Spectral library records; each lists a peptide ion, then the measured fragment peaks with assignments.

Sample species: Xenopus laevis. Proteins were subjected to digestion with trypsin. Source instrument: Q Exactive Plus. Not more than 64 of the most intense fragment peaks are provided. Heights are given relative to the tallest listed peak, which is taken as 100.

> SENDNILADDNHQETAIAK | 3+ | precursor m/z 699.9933
(147.112 72) (y1)
(154.050 14)
(171.076 37)
(185.164 59)
(189.087 100) (a2)
(200.139 10) (y2-H2O)
(213.159 33)
(217.082 88) (b2)
(218.150 79) (y2)
(226.082 12)
(230.077 48) (internal ND)
(284.196 16)
(331.238 11) (y3)
(344.119 34) (internal NDN)
(457.203 15) (internal NDNI)
(563.778 12) (y10++)
(656.810 45) (y12++)
(657.310 54) (y12++ isotope)
(690.849 34)
(713.350 56) (y13++)
(769.902 14) (y14++)
(830.863 13)
(897.466 12) (y8)
(911.896 16)
(944.396 20)
(1095.477 14)
(1096.471 20)
(1126.527 13)
(1312.620 18) (y12)
(1425.696 16) (y13)
Chance of being right: 99%

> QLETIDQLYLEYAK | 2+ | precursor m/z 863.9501
(129.066 18)
(129.102 15) (y1-H2O)
(130.087 16) (y1-NH3)
(136.076 19) (imm. Y)
(147.113 25) (y1)
(187.144 12)
(196.143 23)
(197.128 62)
(213.086 19)
(214.155 100) (a2)
(218.151 40) (y2)
(224.139 23) (b2-H2O)
(225.123 26) (b2-NH3)
(242.150 59) (b2)
(353.182 16) (b3-H2O)
(354.168 14) (b3-NH3)
(357.178 20) (internal IDQ)
(371.192 13) (b3)
(381.213 54) (y3)
(437.205 48)
(454.226 18) (b4-H2O)
(455.212 45) (b4-NH3)
(503.223 17)
(510.256 44) (y4)
(623.342 17) (y5)
(682.333 16)
(777.395 14)
(778.251 16)
(786.402 47) (y6)
(810.393 16) (b7-H2O)
(854.945 51) (prec-H2O++)
(1142.568 60) (y9)
(1143.576 63) (y9 isotope)
(1357.722 19)
(1485.734 17) (y12)
(1486.762 25)
Chance of being right: 99%

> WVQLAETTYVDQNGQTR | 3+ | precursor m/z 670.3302
(159.091 100) (imm. W)
(173.128 12)
(175.118 41) (y1)
(183.112 12)
(200.139 11)
(213.136 11)
(228.091 11)
(258.158 45) (a2)
(286.153 12) (b2)
(322.139 13)
(361.024 49)
(414.212 17) (b3)
(461.246 17) (y4)
(561.275 20)
(575.288 23) (y5)
(676.303 13)
(686.317 18) (y6-NH3)
(703.345 54) (y6)
(727.370 14) (b6)
(801.351 16) (y7-NH3)
(818.373 83) (y7)
(917.441 24) (y8)
Chance of being right: 99%

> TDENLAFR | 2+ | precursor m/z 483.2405
(68.873 3)
(70.066 13)
(72.081 41)
(74.061 39) (a1)
(84.045 11) (imm. E-H2O)
(84.081 20)
(86.097 65) (imm. L/I)
(87.056 4) (imm. N)
(88.040 6) (imm. D)
(99.396 5)
(101.071 3)
(102.055 6) (imm. E)
(104.053 6)
(110.071 50)
(120.081 5) (imm. F)
(129.066 9)
(129.102 100)
(130.086 11)
(145.097 8)
(147.113 17)
(157.097 30)
(157.133 26)
(159.091 3)
(167.092 8)
(170.092 7)
(171.076 23)
(175.119 33) (y1)
(185.128 9)
(189.086 25) (a2)
(195.087 21)
(217.081 37) (b2)
(218.095 8)
(228.133 15)
(245.076 6)
(246.090 7)
(253.093 3)
(254.094 4)
(262.139 13)
(282.180 6)
(299.171 14) (internal NLA)
(303.213 21)
(305.159 8) (y2-NH3)
(322.185 15) (y2)
(346.125 7) (b3)
(393.222 26) (y3)
(403.806 6)
(412.161 3)
(437.195 3)
(476.259 7)
(506.309 17) (y4)
(562.347 3)
(589.342 4)
(590.350 14)
(603.325 3) (y5-NH3)
(620.352 24) (y5)
(662.302 4)
(731.378 7) (y6-H2O)
(732.370 3) (y6-NH3)
(749.391 31) (y6)
(763.352 21)
(770.479 8)
(827.499 8)
(862.426 11)
(864.414 13) (y7)
Chance of being right: 90%

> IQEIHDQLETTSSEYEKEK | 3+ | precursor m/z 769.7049
(225.123 16) (b2-NH3)
(242.149 80) (b2)
(371.193 32) (b3)
(404.251 30) (y3)
(475.258 17)
(476.796 18)
(525.047 18)
(595.288 19) (b10-H2O++)
(604.302 18) (b10++)
(623.287 16)
(696.349 26) (y5)
(736.358 31) (b6)
(825.405 17) (y6)
(864.417 23) (b7)
(912.426 100) (y7)
(915.464 18)
(948.438 18)
(978.511 19)
(999.464 97) (y8)
(1033.477 20) (y17++)
(1089.506 18) (b9-NH3)
(1100.506 66) (y9)
(1106.542 24) (b9)
(1201.566 29) (y10)
(1202.565 72)
Chance of being right: 99%

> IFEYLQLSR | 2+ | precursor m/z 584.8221
(84.081 19)
(86.097 100) (imm. L/I)
(100.557 3)
(120.080 50) (imm. F)
(129.102 4)
(136.075 5) (imm. Y)
(149.557 2)
(157.478 2)
(167.019 3)
(175.118 13) (y1)
(187.143 19)
(215.137 8)
(233.164 57) (a2)
(244.165 4)
(249.122 4) (internal FE-CO)
(261.159 19) (b2)
(277.117 9) (internal FE)
(375.231 4) (y3)
(406.814 13)
(426.231 5)
(503.292 15) (y4)
(567.305 3)
(616.380 18) (y5)
(779.437 35) (y6)
(841.312 3)
(890.475 5)
(908.478 57) (y7)
(954.406 5)
(1055.553 23) (y8)
Chance of being right: 99%